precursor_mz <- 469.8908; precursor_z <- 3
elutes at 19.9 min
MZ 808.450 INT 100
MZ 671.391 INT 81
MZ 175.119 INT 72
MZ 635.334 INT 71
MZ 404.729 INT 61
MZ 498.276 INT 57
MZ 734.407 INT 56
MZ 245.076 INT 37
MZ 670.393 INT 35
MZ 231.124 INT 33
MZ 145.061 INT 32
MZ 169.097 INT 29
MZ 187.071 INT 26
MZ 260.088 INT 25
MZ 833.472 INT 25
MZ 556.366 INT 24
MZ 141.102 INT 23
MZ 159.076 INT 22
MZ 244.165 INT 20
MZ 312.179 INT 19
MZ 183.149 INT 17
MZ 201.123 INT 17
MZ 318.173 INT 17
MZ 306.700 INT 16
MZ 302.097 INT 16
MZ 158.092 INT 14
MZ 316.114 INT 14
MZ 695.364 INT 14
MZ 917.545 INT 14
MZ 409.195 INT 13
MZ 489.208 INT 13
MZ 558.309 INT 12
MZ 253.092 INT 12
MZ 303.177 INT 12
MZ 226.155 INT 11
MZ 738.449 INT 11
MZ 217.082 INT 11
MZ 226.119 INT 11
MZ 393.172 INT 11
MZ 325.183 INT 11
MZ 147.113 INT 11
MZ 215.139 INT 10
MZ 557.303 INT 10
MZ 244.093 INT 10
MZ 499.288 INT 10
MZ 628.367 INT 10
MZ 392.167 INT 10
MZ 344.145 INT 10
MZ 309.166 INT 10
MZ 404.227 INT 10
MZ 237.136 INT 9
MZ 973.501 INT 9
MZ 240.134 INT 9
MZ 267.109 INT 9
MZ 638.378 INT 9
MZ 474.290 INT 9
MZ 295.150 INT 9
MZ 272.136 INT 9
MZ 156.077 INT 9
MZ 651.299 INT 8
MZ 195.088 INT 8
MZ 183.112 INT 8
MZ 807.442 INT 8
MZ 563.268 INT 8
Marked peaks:
* 175.119 = y1
* 635.334 = y5
* 498.276 = y4
* 734.407 = y6
* 145.061 = b2
* 260.088 = b3
* 833.472 = y7
* 312.179 = y2
* 318.173 = y5++
* 302.097 = int(DAD)
* 158.092 = y1-NH3
* 316.114 = int(ADE)
* 244.093 = int(GDA)
* 344.145 = int(DEV)
* 309.166 = y5-H2O++
* 295.150 = y2-NH3
ID: SGDADEVVHSVHR
Confidence: very high
Modifications: none
Error: -2.3 ppm
Explained intensity: 34%
Cleavages seen: 8 of 12
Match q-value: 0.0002
Protein match: Oxidoreductase DltE (MMYC01_208443, A0A175VZB4)
Taxon: Madurella mycetomatis
Cleavage: one end was not made by the enzyme
Residues the ladder does not order: S1-G2, A4-E6, S10-V11

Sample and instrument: The sample was sourced from Madurella mycetomatis. Madurella mycetomatis grain formation was studied in a Galleria mellonella larval infection model by transcriptomics. Conditions of this sample: strain: MM55; material: mycelia; treatment: iron limitation; time: 7 days; medium: iron-deplete yeast nitrogen base with glucose and glutamine, pH 6.5; extract: SDS lysate, FASP tryptic digest. Peptides were generated by digestion with trypsin. Instrument = Q Exactive; fragmentation = HCD.